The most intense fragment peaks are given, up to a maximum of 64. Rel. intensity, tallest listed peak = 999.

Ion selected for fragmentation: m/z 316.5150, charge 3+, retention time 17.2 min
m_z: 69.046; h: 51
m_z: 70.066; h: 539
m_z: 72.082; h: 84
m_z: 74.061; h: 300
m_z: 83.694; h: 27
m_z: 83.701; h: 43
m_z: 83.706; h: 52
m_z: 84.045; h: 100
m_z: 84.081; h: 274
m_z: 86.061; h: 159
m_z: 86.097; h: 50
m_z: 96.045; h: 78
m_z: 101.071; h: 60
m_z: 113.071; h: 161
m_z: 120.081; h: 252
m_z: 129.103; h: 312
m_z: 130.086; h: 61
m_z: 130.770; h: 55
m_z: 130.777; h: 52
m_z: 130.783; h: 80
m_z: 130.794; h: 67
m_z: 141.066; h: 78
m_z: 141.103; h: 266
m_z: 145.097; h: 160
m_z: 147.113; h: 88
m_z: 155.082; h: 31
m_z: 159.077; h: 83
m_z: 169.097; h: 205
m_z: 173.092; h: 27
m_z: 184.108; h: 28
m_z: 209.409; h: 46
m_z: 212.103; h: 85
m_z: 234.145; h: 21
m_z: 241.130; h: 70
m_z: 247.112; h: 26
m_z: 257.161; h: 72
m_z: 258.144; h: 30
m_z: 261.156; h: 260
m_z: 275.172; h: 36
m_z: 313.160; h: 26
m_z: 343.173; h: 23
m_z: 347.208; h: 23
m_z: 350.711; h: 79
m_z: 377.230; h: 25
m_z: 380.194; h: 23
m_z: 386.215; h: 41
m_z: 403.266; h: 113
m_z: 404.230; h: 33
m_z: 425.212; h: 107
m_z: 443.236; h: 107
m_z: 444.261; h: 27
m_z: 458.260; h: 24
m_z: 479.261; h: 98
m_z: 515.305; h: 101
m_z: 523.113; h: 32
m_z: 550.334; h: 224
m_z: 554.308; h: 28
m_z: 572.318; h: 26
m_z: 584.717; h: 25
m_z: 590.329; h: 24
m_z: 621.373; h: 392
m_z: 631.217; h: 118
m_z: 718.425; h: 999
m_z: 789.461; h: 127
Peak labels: 147.113 -> y1+ +K | 74.061 -> y1++ | 275.172 -> y2+ +Q | 403.266 -> y3+ +K | 550.334 -> y4+ +F | 621.373 -> y5+ +A | 718.425 -> y6+ +P | 789.461 -> y7+ +A | 159.077 -> b2+ +GT | 129.103 -> y1-H2O+ | 130.086 -> y1-NH3+ | 257.161 -> y2-H2O+ | 258.144 -> y2-NH3+ | 141.066 -> b2-H2O+ | 212.103 -> b3-H2O+ | 380.194 -> b5-H2O+ | 141.103 -> internal AP-CO | 145.097 -> internal TA-CO | 155.082 -> internal TA-H2O | 169.097 -> internal AP | 173.092 -> internal TA | 347.208 -> internal AFK | 404.230 -> internal FKQ | 444.261 -> internal PAFK | 572.318 -> internal PAFKQ | 70.066 -> Imm-P | 84.045 -> Imm-Q-NH3 | 84.081 -> Imm-K-NH3 | 101.071 -> Imm-Q | 120.081 -> Imm-F
Potential peptides:
  GTAPAFKQK 99%
Mods: none
Theoretical neutral mass: 946.5236 Da
Share of listed intensity explained: 69%
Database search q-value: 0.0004
From protein: Myosin light chain kinase, smooth muscle (MYLK, Q15746)
Species: Homo sapiens
Order not shown by the fragments: G1-T2

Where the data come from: Species of origin: Homo sapiens. Experimental condition: material: ovarian tumor tissue; clinical group: high-grade serous ovarian carcinoma; extract: MHC class I immunoprecipitated peptides (W6/32). The spectra come from peptides that were not subjected to protease digestion. Recorded on Q Exactive HF.